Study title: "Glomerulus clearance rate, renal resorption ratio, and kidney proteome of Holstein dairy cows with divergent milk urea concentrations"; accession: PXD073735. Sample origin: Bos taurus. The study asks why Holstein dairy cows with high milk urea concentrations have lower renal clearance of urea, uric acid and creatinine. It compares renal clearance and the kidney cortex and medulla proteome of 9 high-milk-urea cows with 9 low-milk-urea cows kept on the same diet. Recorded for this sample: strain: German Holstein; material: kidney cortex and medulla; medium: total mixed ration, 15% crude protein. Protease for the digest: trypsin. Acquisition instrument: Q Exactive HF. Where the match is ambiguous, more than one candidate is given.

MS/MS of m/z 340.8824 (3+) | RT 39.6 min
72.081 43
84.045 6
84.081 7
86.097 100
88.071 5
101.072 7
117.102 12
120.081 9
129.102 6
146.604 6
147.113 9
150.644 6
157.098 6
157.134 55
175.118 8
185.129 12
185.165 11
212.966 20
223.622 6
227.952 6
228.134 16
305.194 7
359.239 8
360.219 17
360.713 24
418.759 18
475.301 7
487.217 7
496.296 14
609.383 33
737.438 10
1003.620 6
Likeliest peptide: ALVQLHLAR
Conf.: 0.99
Chemical formula: C46H81N15O11; Monoisotopic mass: 1019.6240 Da; Intensity explained: 73%; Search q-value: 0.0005; Taxon: Bos taurus
Annotation: 72.081 -> imm V | 84.045 -> imm Q-NH3 | 86.097 -> imm L/I | 101.072 -> imm Q | 157.134 -> a2 | 175.118 -> y1 | 185.129 -> b2 | 228.134 -> internal VQ | 305.194 -> y5 2+ | 359.239 -> y3 | 360.713 -> y6-NH3 2+ | 418.759 -> y7 2+ | 475.301 -> y8 2+ | 496.296 -> y4 | 609.383 -> y5 | 737.438 -> y6